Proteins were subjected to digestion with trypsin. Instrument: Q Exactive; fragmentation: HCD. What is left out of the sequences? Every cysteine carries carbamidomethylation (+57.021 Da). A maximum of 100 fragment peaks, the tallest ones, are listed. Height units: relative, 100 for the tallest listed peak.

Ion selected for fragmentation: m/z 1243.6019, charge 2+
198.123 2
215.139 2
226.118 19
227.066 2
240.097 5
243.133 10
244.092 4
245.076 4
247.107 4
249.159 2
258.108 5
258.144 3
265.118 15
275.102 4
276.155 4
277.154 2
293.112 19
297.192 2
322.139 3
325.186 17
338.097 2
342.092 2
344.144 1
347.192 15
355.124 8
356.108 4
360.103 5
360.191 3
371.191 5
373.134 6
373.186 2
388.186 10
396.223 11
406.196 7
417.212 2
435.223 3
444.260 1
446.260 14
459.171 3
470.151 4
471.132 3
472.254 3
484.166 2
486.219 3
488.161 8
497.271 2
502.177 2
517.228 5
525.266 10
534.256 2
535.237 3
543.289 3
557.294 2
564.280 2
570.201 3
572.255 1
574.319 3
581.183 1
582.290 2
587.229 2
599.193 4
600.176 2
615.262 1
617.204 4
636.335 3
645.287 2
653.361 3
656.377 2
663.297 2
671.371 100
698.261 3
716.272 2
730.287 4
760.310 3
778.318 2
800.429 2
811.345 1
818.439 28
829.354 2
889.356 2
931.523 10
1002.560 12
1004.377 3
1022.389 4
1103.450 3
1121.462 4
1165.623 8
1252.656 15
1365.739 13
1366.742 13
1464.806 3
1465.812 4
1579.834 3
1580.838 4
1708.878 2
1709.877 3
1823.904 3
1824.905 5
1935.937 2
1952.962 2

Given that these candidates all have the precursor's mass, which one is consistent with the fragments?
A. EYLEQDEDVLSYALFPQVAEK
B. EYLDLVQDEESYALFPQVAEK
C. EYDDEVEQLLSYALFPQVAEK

Option A. Count the b and y ions that match: 22 for A, 12 for B and 13 for C.

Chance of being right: 0.99
Fragment assignments: 198.123: int PQ-28 | 215.139: int LE-28 | 226.118: int PQ | 227.066: int DE-18 | 240.097: int EQ-18 | 243.133: int LE | 244.092: int QD | 245.076: int DE | 249.159: int YL-28 | 258.108: int EQ | 258.144: y2-18 | 265.118: a2 | 275.102: b2-18 | 276.155: y2 | 277.154: int YL | 293.112: b2 | 322.139: int SYA | 325.186: int PQV | 342.092: int DED-18 | 344.144: int EDV | 347.192: y3 | 355.124: int EQD-18 | 360.103: int DED | 371.191: int LEQ | 373.134: int EQD | 373.186: int FPQ | 388.186: b3-18 | 396.223: int PQVA | 406.196: b3 | 435.223: int LSYA | 446.260: y4 | 459.171: int DEDV | 472.254: int FPQV | 486.219: int LEQD | 488.161: int QDED | 502.177: int EQDE | 517.228: b4-18 | 525.266: int PQVAE | 534.256: int YLEQ | 535.237: b4 | 557.294: y5-17 | 574.319: y5 | 645.287: b5-18 | 653.361: y6-18 | 663.297: b5 | 671.371: y6 | 760.310: b6-18 | 778.318: b6 | 800.429: y7-18 | 818.439: y7 | 889.356: b7-18 | 931.523: y8 | 1002.560: y9 | 1004.377: b8-18 | 1022.389: b8 | 1103.450: b9-18 | 1121.462: b9 | 1165.623: y10 | 1252.656: y11 | 1365.739: y12 | 1366.742: y12+i | 1464.806: y13 | 1465.812: y13+i | 1579.834: y14 | 1580.838: y14+i | 1708.878: y15 | 1709.877: y15+i | 1823.904: y16 | 1824.905: y16+i